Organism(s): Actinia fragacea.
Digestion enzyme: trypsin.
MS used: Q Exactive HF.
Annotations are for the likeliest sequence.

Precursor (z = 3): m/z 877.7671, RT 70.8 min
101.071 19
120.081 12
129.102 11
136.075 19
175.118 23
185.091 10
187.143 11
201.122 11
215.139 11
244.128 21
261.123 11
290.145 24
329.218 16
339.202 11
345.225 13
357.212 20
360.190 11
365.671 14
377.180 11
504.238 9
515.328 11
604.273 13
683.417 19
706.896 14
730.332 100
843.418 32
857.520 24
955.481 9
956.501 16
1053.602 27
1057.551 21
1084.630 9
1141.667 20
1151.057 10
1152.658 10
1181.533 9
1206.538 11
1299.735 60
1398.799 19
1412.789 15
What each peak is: 175.118 (y_1 +R); 290.145 (y_2 +D); 504.238 (y_4 +VD); 730.332 (y_6 +PE); 365.671 (y_6^2); 843.418 (y_7 +L); 956.501 (y_8 +I); 1057.551 (y_9 +T); 1151.057 (y_20^2); 185.091 (b_2-18); 604.273 (b_6-18); 187.143 (internal TI-28); 215.139 (internal TI); 244.128 (internal KD); 357.212 (internal LKD); 101.071 (immonium Q); 120.081 (immonium F); 136.075 (immonium Y)
Best candidate: TTQSGFTGFLKDQYTILPEVDDR
How sure: 0.90
Share of listed intensity explained: 52%
Backbone bonds with an ion: 8 of 22
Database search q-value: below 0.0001
Protein match: Uricase (LOC116298613, A0A6P8I6M1)
Protein positions: 159-181
Measured neutral mass: 2630.279 Da
Order not shown by the fragments: T1-Q3, S4-Y14, P18-E19, V20-D21